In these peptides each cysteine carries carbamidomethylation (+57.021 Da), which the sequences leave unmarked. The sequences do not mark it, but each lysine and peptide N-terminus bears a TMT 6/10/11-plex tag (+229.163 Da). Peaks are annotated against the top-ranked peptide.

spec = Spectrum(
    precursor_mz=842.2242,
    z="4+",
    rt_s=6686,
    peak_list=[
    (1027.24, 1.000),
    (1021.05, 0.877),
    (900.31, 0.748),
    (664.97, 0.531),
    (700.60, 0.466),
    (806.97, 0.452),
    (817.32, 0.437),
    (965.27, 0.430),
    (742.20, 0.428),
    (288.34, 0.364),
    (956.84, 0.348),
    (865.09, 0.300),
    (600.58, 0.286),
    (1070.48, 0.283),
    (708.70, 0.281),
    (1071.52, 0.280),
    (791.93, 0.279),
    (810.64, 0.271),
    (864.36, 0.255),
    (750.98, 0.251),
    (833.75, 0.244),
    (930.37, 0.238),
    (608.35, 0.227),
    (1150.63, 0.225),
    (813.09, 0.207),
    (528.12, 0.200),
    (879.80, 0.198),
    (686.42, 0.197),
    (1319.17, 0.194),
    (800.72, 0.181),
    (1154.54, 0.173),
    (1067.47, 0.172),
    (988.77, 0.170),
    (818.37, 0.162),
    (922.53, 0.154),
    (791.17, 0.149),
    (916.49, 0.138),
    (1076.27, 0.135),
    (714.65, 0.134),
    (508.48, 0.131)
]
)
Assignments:
288.34  y2 +LR
817.32  y7
930.37  y8 +L
1067.47  y9 +H
1154.54  y10 +S
1076.27  y20(2+)
508.48  b5(2+)
608.35  b7(2+) +TV
664.97  b8(2+) +L
700.60  b9(2+) +A
800.72  b11(2+) +TV
900.31  b13(2+) +QA
956.84  b14(2+) +L
1021.05  b15(2+) +Q
1150.63  b18(2+) +TAS
813.09  b19(3+) +H
1319.17  b21(2+) +LS
879.80  b21(3+)
965.27  b23(3+) +QQ
988.77  b24(3+) +A
1027.24  b25(3+) +D
750.98  b10(2+) or y21(3+)
818.37  y7 isotope
Candidate: LGKEETVLATVQALQTASHLSQQADLR [very high]
Molecular formula: C140[13C]8H251N39[15N]2O47
Calculated mass: 3364.8720 Da
From protein: Dolichyl-diphosphooligosaccharide--protein glycosyltransferase subunit 2 (Rpn2, Q9DBG6)
Position in protein: 152-178
Taxon: Mus musculus
Measured neutral mass: 3364.868 Da
Residues whose order the peaks leave open: L1-E5, T6-V7, T10-V11, Q12-A13, T16-A17, L26-R27

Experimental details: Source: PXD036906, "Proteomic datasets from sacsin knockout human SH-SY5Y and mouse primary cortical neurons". In terms of species, the sample is from Mus musculus. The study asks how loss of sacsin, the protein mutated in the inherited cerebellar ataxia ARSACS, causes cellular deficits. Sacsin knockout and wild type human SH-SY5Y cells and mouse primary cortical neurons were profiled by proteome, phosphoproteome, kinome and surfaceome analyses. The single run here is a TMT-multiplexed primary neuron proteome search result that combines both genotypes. Enzyme used for proteolysis: trypsin. Fragmentation was done with CID. Fragment m/z values are accurate only to about 0.5.